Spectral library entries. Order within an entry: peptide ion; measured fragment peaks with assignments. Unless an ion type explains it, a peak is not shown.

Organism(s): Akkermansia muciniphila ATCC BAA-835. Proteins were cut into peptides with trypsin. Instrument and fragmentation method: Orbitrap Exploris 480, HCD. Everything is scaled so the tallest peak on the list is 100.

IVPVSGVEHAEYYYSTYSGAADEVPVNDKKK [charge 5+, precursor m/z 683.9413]
102.055,"3" imm. E
129.102,"9" y(1)-H2O
136.076,"100" imm. Y
147.113,"7" y(1)
169.134,"17" int. VP-CO
185.165,"47" a(2)
197.129,"10" int. VP
213.160,"26" b(2)
216.098,"4" int. SGA
245.077,"5" int. DE
251.102,"3" int. YS
316.113,"6" int. ADE
403.302,"6" y(3)
414.750,"15" y(7)++
554.291,"5" int. PVNDK
586.319,"6" y(10)++
621.839,"13" y(11)++
632.375,"5" y(5)
648.352,"3" y(12)-H2O++
657.356,"5" y(12)++
685.869,"26" y(13)++
729.384,"50" y(14)++
731.441,"4" y(6)
802.410,"6" y(15)-NH3++
810.916,"19" y(15)++
828.494,"72" y(7)
861.441,"10" y(16)++
904.956,"12" y(17)++
927.569,"8" y(8)
986.490,"5" y(18)++
1003.136,"4" y(27)+++
1003.472,"10" y(27)+++ M+1
1171.634,"7" y(10)
1242.679,"4" y(11)
ID confidence: very high

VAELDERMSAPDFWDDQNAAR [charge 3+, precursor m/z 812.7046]
102.055,"8" imm. E
120.081,"26" imm. F
143.118,"35" a(2)
159.092,"36" imm. W
171.113,"40" b(2)
175.119,"12" y(1)
201.087,"6" int. AE
213.087,"31" int. PD
246.156,"7" y(2)
300.156,"21" b(3)
317.193,"6" y(3)
360.156,"13" int. PDF
431.238,"12" y(4)
479.702,"8" y(8)-NH3++
488.217,"5" y(8)++
559.294,"31" y(5)
659.279,"5" y(11)-NH3++
667.792,"26" y(11)++
674.322,"46" y(6)
789.349,"100" y(7)
954.921,"19" y(16)++
975.428,"55" y(8)
1003.435,"8" b(17)++
1012.430,"26" y(17)++
1031.486,"13" b(9)
1068.981,"23" y(18)++
1074.527,"20" a(10)
1102.521,"56" b(10)
1122.498,"24" y(9)
1133.501,"36" y(19)++
1169.016,"24" y(20)++
1237.523,"15" y(10)
1314.597,"27" b(12)
1334.578,"18" y(11)
1461.670,"14" b(13)
ID confidence: very high

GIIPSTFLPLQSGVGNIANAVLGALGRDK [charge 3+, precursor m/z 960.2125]
143.118,"11" a(2)
171.113,"12" b(2)
185.092,"4" int. PS
249.123,"2" int. TF
268.129,"9" int. PST-H2O
284.197,"8" b(3)
286.139,"6" int. PST
339.203,"4" int. PLQ
433.208,"17" int. PSTF
475.262,"5" y(4)
546.292,"25" int. PSTFL
582.325,"3" int. PLQSGV
588.345,"4" y(5)
643.348,"2" int. PSTFLP
659.381,"5" y(6)
716.403,"19" b(7)
734.918,"3" y(15)++
812.960,"4" y(17)++
829.488,"18" b(8)
856.478,"7" y(18)++
865.819,"12" y(26)+++
903.508,"3" y(27)+++
911.995,"3" y(19)-NH3++
920.506,"6" y(19)++
928.558,"6" y(9)
977.044,"3" y(20)++
999.597,"3" y(10)
1016.583,"3" y(21)-H2O++
1017.066,"9" y(21)-NH3++
1025.577,"100" y(21)++
1082.122,"18" y(22)++
1113.634,"6" y(11)
1155.654,"12" y(23)++
1184.675,"9" y(12)
1206.178,"7" y(24)++
1249.696,"7" y(25)++
1250.194,"11" y(25)++ M+1
1289.221,"3" y(26)-H2O++
1298.224,"50" y(26)++
1468.828,"6" y(15)
1711.941,"3" y(18)
2050.131,"3" b(21)
ID confidence: very high

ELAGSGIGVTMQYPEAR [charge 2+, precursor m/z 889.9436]
175.119,"5" y(1)
215.139,"18" a(2)
216.098,"2" int. AGS
225.123,"3" b(2)-H2O
243.134,"14" b(2)
246.156,"12" y(2)
273.119,"4" int. AGSG
296.160,"9" b(3)-H2O
314.172,"4" b(3)
315.166,"4" int. GSGI
353.182,"7" b(4)-H2O
371.191,"2" b(4)
430.229,"3" a(5)
440.212,"7" b(5)-H2O
455.225,"5" y(4)-NH3
458.221,"2" b(5)
472.252,"47" y(4)
487.250,"3" a(6)
497.233,"11" b(6)-H2O
515.245,"10" b(6)
600.337,"7" a(7)
610.322,"8" b(7)-H2O
628.330,"5" b(7)
635.314,"25" y(5)
667.339,"7" b(8)-H2O
685.350,"3" b(8)
763.373,"15" y(6)
766.407,"4" b(9)-H2O
784.414,"3" b(9)
894.415,"20" y(7)
995.462,"61" y(8)
1094.529,"16" y(9)
1134.528,"3" y(10)-NH3
1151.552,"100" y(10)
1264.636,"12" y(11)
1321.657,"22" y(12)
1408.688,"9" y(13)
1465.711,"12" y(14)
1536.751,"6" y(15)
ID confidence: very high

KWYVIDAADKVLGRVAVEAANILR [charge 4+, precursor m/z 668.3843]
101.107,"8" a(1)
136.076,"7" imm. Y
159.091,"23" imm. W
175.119,"13" y(1)
235.144,"20" int. YV-CO
244.130,"9" int. DK
263.139,"17" int. YV
298.155,"31" b(2)-NH3
315.182,"9" b(2)
322.155,"25" int. WY-CO
350.150,"26" int. WY
449.218,"15" int. WYV
478.243,"8" b(3)
515.331,"9" y(4)
537.002,"17" y(15)+++
575.343,"8" y(16)+++
577.311,"12" b(4)
586.369,"12" y(5)
599.025,"5" y(17)+++
622.703,"38" y(18)+++
634.875,"33" y(12)++
645.352,"7" b(11)++
657.403,"17" y(6)
661.046,"12" y(19)+++
664.130,"51" parent-NH3++++
664.377,"64" parent-NH3++++ M+1
664.623,"37" parent-NH3++++ M+2
664.869,"17" parent-NH3++++ M+3
672.382,"5" b(5)-H2O
690.395,"10" b(5)
691.417,"100" y(13)++
698.740,"31" y(20)+++
731.761,"38" y(21)+++
740.951,"90" y(14)++
786.119,"98" y(22)+++
804.998,"33" y(15)++
848.148,"65" y(23)+++
862.513,"34" y(16)++
876.458,"11" b(7)
885.514,"7" y(8)
898.031,"24" y(17)++
933.550,"24" y(18)++
982.558,"5" y(19)-NH3++
991.064,"55" y(19)++
1047.609,"66" y(20)++
1062.521,"18" b(9)
1097.148,"36" y(21)++
1135.626,"6" b(21)++
1178.666,"8" y(22)++
ID confidence: very high